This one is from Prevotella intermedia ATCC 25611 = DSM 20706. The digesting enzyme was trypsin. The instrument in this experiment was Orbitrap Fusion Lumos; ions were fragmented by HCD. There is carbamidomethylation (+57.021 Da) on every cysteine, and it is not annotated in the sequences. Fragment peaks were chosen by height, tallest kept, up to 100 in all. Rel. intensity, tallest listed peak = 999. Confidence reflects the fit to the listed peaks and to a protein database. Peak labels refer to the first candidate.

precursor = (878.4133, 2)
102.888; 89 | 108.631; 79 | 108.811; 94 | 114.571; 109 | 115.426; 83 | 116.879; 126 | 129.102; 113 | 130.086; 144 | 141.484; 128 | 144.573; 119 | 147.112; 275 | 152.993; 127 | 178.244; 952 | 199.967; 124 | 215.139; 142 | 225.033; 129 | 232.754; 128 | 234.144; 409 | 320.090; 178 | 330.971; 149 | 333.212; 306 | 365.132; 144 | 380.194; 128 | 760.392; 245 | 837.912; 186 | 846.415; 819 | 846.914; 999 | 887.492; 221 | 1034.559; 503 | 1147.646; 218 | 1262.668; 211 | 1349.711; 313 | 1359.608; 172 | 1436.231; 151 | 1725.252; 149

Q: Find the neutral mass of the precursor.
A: Evaluating 2 × (m/z − 1.00728) gives 1754.812 Da.

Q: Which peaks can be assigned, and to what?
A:
147.112	y1 +K
234.144	y2 +S
333.212	y3 +V
887.492	y8
1034.559	y9 +F
1147.646	y10 +I
1262.668	y11 +D
1349.711	y12 +S
320.090	b3 +GDM(ox)
129.102	y1-H2O
130.086	y1-NH3
1359.608	b13-CH4SO
846.415	precursor-CH4SO 2+
846.914	precursor-CH4SO 2+ 13C

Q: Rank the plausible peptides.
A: GDM(ox)SSDIFSRPVDVSK - near certain, 99%

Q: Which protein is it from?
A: Phosphoserine aminotransferase (serC, A0A2D3L5L3), residues 165 to 180.

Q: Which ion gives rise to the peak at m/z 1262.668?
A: The peak at m/z 1262.668 is y11: the last 11 residues (DIFSRPVDVSK), charge 1+.

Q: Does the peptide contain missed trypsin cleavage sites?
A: No site was missed.

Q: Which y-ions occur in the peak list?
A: y1, y2, y3, y8, y9, y10, y11 and y12.